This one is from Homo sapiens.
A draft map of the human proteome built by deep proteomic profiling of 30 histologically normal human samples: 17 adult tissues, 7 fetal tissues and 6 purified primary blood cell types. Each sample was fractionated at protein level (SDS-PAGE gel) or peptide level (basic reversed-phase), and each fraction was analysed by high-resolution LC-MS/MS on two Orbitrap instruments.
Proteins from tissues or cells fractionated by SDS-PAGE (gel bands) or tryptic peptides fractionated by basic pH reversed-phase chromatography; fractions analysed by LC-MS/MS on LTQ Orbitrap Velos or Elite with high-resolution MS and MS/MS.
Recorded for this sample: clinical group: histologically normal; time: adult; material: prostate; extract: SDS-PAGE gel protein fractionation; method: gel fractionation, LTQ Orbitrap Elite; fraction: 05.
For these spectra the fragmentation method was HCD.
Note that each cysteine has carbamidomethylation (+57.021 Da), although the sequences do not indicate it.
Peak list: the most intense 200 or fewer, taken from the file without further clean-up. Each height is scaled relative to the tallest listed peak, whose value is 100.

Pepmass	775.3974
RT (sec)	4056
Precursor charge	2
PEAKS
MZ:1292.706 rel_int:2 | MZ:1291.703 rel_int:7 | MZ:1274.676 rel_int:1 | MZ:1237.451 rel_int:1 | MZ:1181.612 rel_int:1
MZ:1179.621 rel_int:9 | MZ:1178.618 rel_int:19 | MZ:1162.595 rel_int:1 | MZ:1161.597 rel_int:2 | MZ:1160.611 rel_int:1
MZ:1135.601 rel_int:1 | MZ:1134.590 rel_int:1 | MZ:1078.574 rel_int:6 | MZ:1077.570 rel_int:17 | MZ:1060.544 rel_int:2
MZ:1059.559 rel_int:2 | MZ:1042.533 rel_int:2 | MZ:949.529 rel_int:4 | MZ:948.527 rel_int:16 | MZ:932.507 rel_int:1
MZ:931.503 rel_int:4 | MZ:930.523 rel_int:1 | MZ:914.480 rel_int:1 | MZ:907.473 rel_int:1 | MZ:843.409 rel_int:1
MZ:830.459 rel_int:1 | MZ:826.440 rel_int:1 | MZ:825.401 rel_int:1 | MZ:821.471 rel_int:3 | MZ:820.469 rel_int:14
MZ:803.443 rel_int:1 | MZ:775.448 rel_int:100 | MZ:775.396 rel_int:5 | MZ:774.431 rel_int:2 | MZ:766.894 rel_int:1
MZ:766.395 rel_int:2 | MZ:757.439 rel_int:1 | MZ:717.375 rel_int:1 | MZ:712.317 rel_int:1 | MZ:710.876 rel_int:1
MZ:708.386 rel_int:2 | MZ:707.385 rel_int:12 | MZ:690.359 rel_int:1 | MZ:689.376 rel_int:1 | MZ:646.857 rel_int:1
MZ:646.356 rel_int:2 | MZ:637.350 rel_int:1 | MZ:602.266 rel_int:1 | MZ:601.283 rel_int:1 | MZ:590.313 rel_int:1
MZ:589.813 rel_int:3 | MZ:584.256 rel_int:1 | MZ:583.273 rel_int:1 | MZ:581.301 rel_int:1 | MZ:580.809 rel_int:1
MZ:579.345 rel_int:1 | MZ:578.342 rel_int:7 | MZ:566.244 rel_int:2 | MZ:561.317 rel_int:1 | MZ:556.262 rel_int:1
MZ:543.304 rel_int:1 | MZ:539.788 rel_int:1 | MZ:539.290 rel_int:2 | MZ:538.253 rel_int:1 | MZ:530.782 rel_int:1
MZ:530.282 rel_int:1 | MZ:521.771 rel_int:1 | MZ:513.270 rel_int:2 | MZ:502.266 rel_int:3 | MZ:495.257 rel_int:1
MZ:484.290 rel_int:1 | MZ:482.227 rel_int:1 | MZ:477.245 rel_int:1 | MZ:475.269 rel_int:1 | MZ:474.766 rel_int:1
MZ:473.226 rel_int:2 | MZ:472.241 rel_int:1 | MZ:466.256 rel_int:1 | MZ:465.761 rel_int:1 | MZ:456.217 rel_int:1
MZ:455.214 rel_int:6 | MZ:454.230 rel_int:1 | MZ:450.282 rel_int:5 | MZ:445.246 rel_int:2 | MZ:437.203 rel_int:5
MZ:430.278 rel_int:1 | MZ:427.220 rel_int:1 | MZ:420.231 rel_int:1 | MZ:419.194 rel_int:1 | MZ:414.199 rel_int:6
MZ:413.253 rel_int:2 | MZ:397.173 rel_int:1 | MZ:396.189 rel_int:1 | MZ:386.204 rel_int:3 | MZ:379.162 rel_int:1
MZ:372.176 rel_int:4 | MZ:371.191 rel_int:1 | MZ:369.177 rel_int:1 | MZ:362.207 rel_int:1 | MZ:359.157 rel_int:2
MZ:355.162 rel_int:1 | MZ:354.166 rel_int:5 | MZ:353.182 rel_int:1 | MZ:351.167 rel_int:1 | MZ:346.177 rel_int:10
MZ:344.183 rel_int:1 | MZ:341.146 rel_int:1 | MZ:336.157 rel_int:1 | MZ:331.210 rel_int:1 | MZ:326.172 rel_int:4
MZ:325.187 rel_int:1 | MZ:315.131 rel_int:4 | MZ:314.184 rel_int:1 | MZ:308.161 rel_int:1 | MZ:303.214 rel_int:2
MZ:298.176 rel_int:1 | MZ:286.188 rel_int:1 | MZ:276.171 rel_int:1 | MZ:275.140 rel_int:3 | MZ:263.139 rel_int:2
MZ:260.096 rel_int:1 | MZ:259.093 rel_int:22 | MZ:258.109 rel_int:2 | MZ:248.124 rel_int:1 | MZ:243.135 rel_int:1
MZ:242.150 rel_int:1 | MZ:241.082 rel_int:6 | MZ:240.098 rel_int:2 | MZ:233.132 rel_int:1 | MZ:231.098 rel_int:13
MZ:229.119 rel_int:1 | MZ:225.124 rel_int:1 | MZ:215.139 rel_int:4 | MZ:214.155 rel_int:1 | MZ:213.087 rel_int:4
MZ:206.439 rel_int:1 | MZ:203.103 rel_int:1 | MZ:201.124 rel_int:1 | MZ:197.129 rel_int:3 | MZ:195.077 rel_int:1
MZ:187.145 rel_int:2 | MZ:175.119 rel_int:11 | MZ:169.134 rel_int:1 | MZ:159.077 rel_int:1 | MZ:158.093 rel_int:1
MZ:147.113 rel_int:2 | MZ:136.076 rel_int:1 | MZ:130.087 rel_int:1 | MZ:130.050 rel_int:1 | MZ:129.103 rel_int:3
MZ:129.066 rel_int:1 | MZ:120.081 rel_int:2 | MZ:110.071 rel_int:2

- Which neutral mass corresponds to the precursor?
  1548.780 Da, i.e. (m/z − 1.00728) × 2.

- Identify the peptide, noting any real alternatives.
  #1 EELTEQLEQFKR [99%]

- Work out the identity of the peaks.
  120.08 = immonium F; 158.09 = y1-NH3; 175.12 = y1; 187.15 = int. LT-CO; 197.13 = int. LT-H2O; 214.16 = int. QL-CO; 215.14 = int. LT; 225.12 = int. EL-H2O; 231.10 = a2; 240.10 = int. EQ-H2O; 241.08 = b2-H2O; 242.15 = int. QL; 243.14 = int. EL; 258.11 = int. EQ; 259.09 = b2; 260.10 = b2 13C; 276.17 = int. FK; 286.19 = y2-NH3; 303.21 = y2; 341.15 = int. TEQ-H2O; 344.18 = a3; 353.18 = int. EQL-H2O; 354.17 = b3-H2O; 359.16 = int. TEQ; 371.19 = int. EQL; 372.18 = b3; 450.28 = y3; 455.21 = b4-H2O; 456.22 = b4-H2O 13C; 465.76 = y7-H2O^2; 466.26 = y7-NH3^2; 472.24 = int. LTEQ; 473.23 = b4; 474.77 = y7^2; 475.27 = y7^2 13C; 530.28 = y8-H2O^2; 530.78 = y8-H2O^2 13C; 539.29 = y8^2; 539.79 = y8^2 13C; 561.32 = y4-NH3; 578.34 = y4; 579.35 = y4 13C; 580.81 = y9-H2O^2; 581.30 = y9-NH3^2; 584.26 = b5-H2O; 589.81 = y9^2; 590.31 = y9^2 13C; 602.27 = b5; 637.35 = y10-H2O^2; 646.36 = y10^2; 646.86 = y10^2 13C; 689.38 = y5-H2O; 690.36 = y5-NH3; 707.39 = y5; 708.39 = y5 13C; 710.88 = y11^2; 712.32 = b6-H2O; 766.40 = p-H2O^2; 766.89 = p-H2O^2 13C; 775.40 = p^2; 803.44 = y6-NH3; 820.47 = y6; 821.47 = y6 13C; 825.40 = b7-H2O; 843.41 = b7; 930.52 = y7-H2O; 931.50 = y7-NH3; 932.51 = y7-NH3 13C; 948.53 = y7; 949.53 = y7 13C; 1059.56 = y8-H2O; 1060.54 = y8-NH3; 1077.57 = y8; 1078.57 = y8 13C; 1160.61 = y9-H2O; 1161.60 = y9-NH3; 1162.60 = y9-NH3 13C; 1178.62 = y9; 1179.62 = y9 13C; 1274.68 = y10-NH3; 1291.70 = y10; 1292.71 = y10 13C